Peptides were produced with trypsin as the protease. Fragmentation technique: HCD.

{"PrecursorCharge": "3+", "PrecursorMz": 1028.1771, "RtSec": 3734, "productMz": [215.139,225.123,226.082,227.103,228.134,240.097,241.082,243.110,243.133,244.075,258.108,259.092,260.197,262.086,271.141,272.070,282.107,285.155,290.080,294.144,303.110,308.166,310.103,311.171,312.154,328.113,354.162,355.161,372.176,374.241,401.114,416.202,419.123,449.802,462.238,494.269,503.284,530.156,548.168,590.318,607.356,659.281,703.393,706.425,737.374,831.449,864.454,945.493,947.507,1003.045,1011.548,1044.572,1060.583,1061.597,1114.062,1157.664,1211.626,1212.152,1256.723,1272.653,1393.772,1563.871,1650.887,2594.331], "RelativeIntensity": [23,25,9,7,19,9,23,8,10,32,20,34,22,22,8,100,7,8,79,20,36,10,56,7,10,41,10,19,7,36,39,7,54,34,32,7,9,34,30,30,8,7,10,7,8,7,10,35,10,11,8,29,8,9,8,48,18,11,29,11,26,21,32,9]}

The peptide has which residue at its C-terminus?
The residue is lysine (K).

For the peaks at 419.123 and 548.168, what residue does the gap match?
Delta = 129.045; match: glutamate (E) (residue mass 129.043).

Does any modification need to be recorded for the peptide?
Yes - acetylation on the N-terminus and carbamidomethylation on C2.

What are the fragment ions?
- 260.197: y_2+ +LK
- 374.241: y_3+ +N
- 503.284: y_4+ +E
- 590.318: y_5+ +S
- 703.393: y_6+ +L
- 831.449: y_7+ +Q
- 945.493: y_8+ +N
- 1044.572: y_9+ +V
- 1157.664: y_10+ +L
- 1256.723: y_11+ +V
- 1393.772: y_12+ +H
- 1563.871: y_14+ +GL
- 1650.887: y_15+ +S
- 1060.583: y_19++
- 1211.626: y_22++ +GNM
- 290.080: b_2+ +(ac)-SC(cam)
- 419.123: b_3+ +E
- 548.168: b_4+ +E
- 272.070: b_2-H2O+
- 401.114: b_3-H2O+
- 530.156: b_4-H2O+
- 262.086: a_2+
- 215.139: int. EL-CO
- 225.123: int. EL-H2O
- 228.134: int. VQ
- 240.097: int. QE-H2O
- 241.082: int. EE-H2O
- 243.110: int. NQ
- 243.133: int. EL
- 258.108: int. QE
- 259.092: int. EE
- 285.155: int. LGN
- 303.110: int. GNM
- 372.176: int. EEL

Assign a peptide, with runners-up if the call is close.
(ac)-SC(cam)EELGNMVQELSGLHVLVNQLSENLK - firm